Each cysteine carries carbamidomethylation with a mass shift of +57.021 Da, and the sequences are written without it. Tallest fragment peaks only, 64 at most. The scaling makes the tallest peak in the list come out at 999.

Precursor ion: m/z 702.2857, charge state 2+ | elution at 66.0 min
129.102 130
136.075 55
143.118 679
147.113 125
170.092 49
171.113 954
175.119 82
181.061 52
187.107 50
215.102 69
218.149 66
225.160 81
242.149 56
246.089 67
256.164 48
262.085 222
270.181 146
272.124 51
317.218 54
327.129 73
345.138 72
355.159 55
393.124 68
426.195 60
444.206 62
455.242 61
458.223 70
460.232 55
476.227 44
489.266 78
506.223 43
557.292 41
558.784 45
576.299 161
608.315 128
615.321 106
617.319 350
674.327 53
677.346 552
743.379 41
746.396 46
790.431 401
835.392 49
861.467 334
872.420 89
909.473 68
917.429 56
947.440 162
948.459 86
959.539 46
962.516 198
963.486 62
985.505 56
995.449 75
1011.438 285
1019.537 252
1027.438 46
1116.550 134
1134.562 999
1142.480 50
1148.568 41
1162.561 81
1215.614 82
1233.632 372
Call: NM(ox)MPSGM(ox)YPGMR
Probability: 65%
Other contenders: NM(ox)MPSGMYPGM(ox)R, 25%
Measured neutral mass: 1402.557 Da
Interpreted peaks, taking the likeliest candidate: immonium Y at 136.075, y1 at 175.119, b2 at 262.085, b3 at 393.124, y4 at 460.232, y9++ at 506.223, y9-CH4SO at 947.440, y9 at 1011.438, y10 at 1142.480
Looks chimeric with: AAIYLEQPGANTR (2+), giving b3 at 256.164, y6 at 615.321, y7 at 743.379, y8 at 872.420, y9 at 985.505, y10 at 1148.568

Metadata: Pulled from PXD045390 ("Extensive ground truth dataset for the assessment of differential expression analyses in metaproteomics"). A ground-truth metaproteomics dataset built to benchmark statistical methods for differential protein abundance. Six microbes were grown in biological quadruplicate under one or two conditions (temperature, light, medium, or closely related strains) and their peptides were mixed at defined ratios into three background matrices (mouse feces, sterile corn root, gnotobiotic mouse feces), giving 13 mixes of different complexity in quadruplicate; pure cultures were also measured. For digestion, trypsin was used. MS/MS on Orbitrap Exploris 480, fragmentation by HCD.